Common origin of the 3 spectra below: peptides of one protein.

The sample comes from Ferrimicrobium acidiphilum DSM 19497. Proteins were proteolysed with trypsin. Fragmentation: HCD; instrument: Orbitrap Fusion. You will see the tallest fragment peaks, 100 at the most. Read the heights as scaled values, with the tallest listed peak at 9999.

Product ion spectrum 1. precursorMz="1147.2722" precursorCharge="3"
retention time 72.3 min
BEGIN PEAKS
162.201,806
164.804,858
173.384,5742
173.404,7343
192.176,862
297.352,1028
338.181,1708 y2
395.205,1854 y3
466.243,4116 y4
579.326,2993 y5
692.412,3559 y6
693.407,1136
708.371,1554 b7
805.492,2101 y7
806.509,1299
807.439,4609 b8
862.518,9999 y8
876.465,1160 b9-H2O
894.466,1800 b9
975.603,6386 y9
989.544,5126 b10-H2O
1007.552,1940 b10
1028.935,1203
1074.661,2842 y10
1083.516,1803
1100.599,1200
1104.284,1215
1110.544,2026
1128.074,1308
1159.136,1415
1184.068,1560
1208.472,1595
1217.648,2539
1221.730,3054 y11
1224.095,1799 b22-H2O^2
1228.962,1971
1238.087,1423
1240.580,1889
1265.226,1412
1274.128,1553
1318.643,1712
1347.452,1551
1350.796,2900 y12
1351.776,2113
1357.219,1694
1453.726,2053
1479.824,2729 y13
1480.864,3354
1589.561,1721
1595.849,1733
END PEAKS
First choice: AHLSEVAVSLPELDEEQLEEFVIGLLLAGYR
Assignment confidence: 0.99

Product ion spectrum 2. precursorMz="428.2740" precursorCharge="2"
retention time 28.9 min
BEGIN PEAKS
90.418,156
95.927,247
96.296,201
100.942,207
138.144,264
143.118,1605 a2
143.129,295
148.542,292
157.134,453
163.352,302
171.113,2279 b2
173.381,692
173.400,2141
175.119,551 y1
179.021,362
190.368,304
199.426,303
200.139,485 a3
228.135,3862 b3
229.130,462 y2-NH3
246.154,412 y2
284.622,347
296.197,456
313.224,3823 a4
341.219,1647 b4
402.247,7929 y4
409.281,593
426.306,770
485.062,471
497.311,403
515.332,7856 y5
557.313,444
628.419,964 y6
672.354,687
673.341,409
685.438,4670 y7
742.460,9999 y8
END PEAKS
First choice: LGGLLGVAR
Assignment confidence: 0.99

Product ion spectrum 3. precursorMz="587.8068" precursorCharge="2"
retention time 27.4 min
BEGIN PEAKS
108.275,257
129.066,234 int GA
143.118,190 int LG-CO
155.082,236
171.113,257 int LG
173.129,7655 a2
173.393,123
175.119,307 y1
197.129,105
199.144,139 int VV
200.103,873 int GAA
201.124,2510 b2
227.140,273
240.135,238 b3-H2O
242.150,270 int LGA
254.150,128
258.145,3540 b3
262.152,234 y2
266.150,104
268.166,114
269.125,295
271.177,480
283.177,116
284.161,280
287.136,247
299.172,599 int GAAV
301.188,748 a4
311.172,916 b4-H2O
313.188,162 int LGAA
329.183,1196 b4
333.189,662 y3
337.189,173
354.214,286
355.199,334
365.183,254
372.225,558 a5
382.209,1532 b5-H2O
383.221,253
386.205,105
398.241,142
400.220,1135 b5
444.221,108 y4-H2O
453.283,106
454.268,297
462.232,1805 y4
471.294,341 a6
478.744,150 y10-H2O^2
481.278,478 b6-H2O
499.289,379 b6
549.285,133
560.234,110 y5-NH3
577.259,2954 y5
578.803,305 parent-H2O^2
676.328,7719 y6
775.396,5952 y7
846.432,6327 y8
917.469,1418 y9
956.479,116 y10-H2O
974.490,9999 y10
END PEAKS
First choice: SLGAAVVDEASR
Assignment confidence: 0.99

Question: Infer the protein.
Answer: Probable cytosol aminopeptidase (pepA, A0A0D8FY16).

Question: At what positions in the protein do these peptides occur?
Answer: SLGAAVVDEASR (57-68), AHLSEVAVSLPELDEEQLEEFVIGLLLAGYR (69-99), LGGLLGVAR (186-194).

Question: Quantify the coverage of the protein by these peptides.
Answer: 52 of 454 residues, which is 11%.